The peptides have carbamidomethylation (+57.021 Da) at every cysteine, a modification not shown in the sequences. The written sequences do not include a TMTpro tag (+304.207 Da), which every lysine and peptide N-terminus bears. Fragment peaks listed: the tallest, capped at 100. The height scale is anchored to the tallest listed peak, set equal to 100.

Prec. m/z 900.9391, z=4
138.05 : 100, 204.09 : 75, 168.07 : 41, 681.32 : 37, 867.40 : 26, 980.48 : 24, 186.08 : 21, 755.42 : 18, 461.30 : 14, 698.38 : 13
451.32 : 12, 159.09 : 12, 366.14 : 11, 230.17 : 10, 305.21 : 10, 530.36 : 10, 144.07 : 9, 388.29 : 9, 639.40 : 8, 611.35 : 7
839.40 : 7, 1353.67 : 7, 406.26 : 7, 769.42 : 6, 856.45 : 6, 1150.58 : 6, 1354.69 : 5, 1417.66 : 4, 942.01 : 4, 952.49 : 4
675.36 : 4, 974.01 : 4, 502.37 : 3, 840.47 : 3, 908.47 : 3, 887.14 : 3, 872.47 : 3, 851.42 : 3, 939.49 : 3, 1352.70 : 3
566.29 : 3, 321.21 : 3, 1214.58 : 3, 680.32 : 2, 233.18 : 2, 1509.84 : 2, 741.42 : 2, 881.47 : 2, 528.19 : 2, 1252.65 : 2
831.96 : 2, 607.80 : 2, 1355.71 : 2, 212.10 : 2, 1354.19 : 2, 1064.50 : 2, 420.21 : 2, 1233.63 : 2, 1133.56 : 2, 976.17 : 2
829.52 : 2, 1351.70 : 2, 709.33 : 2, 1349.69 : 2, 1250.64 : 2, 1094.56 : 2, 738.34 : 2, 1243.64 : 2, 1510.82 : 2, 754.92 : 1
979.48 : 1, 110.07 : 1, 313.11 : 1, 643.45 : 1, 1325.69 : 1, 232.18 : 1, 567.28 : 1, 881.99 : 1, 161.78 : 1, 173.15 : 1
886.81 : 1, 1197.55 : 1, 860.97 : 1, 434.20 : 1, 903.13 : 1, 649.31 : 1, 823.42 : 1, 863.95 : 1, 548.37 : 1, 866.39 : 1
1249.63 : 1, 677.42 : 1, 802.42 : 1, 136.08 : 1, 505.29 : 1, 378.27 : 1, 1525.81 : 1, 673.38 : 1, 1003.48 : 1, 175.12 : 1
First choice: TCDWLPKPNM[Oxidation]SASCK, glycosylated (about 876 Da of glycan, composition uncertain), taking the precursor as the M+1 isotope peak
Confidence: 90%
Peak identities: 138.05 -> HexNAc fragment oxonium, 204.09 -> HexNAc oxonium, 168.07 -> HexNAc-2H2O oxonium, 681.32 -> b3, 867.40 -> b4, 980.48 -> b5, 186.08 -> HexNAc-H2O oxonium, 755.42 -> b7^2+, 698.38 -> y3, 451.32 -> y1, 159.09 -> W immonium, 366.14 -> HexHexNAc oxonium, 305.21 -> whole tag, 530.36 -> PK internal, 144.07 -> HexNAc fragment oxonium, 611.35 -> y2, 839.40 -> a4, 406.26 -> b1, 769.42 -> y4, 856.45 -> y5, 1150.58 -> y14-18^2+, 952.49 -> a5, 502.37 -> PK-28 internal, 840.47 -> y10-64^2+, 908.47 -> Y0^3+, 872.47 -> y10^2+, 939.49 -> y6-64, 566.29 -> b2, 1214.58 -> y8, 1509.84 -> b7, 528.19 -> Hex2HexNAc oxonium, 607.80 -> y8^2+, 212.10 -> PN internal, 976.17 -> Y1^3+, 829.52 -> WLPK internal, 643.45 -> LPK internal, 1197.55 -> y8-17, 860.97 -> b9^2+, 863.95 -> y10-17^2+, 378.27 -> a1, 1003.48 -> y6

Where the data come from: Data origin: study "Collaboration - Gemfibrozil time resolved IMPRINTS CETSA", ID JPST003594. Species of origin: Homo sapiens. Sample conditions: strain: PC3; fraction: 17. Enzymatic digestion was performed using trypsin. MS instrument: Q Exactive | fragmentation: HCD.